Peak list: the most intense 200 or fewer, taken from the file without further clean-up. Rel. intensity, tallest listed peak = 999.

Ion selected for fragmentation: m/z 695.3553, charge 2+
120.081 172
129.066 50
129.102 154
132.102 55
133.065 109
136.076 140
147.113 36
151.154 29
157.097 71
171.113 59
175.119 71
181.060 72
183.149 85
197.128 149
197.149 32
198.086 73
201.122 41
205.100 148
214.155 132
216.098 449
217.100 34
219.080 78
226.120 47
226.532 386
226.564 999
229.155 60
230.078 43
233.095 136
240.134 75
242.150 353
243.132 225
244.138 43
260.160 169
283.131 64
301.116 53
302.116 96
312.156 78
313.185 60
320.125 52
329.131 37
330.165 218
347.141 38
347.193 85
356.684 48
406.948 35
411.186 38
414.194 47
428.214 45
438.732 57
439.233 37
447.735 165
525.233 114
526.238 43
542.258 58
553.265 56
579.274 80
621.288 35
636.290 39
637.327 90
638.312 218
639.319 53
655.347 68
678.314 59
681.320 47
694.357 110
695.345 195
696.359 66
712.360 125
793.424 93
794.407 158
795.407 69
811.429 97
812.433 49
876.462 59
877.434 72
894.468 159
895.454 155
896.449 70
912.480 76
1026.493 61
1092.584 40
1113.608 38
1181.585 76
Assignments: 132.102 y(1) | 260.160 y(2) | 347.193 y(3) | 579.274 y(5) | 242.150 b(2) | 313.185 b(3) | 428.214 b(4) | 542.258 b(5) | 655.347 b(6) | 712.360 b(7) | 811.429 b(8) | 912.480 b(9) | 243.132 y(2)-NH3 | 330.165 y(3)-NH3 | 411.186 b(4)-NH3 | 525.233 b(5)-NH3 | 637.327 b(6)-H2O | 638.312 b(6)-NH3 | 793.424 b(8)-H2O | 794.407 b(8)-NH3 | 894.468 b(9)-H2O | 895.454 b(9)-NH3 | 1026.493 b(10)-NH3 | 214.155 a(2) | 301.116 int ADN | 302.116 int TMS-H2O | 320.125 int TMS | 347.141 int MSQ | 244.138 y(2)-NH3 isotope | 526.238 b(5)-NH3 isotope | 639.319 b(6)-NH3 isotope | 795.407 b(8)-NH3 isotope | 812.433 b(8) isotope | 896.449 b(9)-NH3 isotope
Sequence: QIADNLGVTMSQL, probability 99%
Modifications: none
Calculated mass: 1388.6970 Da
Intensity explained: 40%
Cleavages seen: 11 of 12
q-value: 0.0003
Species: Fervidobacterium changbaicum
Order not shown by the fragments: Q1-I2

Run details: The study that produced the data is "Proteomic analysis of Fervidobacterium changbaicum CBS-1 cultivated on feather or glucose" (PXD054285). Taxon: Fervidobacterium changbaicum. Sample details: strain: CBS-1; genome: CP026721. Protein digestion was performed with trypsin. Acquisition instrument: Orbitrap Exploris 480.